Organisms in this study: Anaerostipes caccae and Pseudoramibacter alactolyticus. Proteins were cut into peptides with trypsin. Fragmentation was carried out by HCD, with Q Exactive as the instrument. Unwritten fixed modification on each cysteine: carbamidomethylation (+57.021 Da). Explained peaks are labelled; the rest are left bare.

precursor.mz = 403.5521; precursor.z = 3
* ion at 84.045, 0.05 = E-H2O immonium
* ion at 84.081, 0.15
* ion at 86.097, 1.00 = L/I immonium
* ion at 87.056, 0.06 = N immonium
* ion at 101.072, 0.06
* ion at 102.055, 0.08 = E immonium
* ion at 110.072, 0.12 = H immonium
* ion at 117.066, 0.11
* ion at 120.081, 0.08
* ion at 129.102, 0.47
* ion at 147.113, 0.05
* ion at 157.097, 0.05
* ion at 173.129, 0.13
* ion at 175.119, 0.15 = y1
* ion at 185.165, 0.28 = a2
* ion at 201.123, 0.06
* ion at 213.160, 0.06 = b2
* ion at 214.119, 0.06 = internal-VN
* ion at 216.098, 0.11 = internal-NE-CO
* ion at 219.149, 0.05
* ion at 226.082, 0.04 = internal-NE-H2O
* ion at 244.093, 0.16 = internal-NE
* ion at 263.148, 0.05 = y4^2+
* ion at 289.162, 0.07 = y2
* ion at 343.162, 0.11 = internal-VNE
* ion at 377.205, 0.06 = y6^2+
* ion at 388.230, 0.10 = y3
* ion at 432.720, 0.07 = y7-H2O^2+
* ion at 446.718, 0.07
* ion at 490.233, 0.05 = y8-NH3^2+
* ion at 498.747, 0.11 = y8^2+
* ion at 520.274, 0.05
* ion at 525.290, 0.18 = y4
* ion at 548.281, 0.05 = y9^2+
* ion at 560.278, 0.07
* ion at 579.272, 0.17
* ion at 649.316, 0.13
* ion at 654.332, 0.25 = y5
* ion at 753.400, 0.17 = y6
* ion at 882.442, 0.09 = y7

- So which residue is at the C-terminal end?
  R, that is, arginine.

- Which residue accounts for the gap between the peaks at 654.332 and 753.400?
  A difference of 99.068 is observed; it matches valine (V), residue mass 99.068.

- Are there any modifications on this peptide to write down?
  Negative.

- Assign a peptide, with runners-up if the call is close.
  IVNEVEHVNR
Confidence: 99%

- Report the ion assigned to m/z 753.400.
  The signal at m/z 753.400 is annotated y6: the last 6 residues (VEHVNR), charge 1+.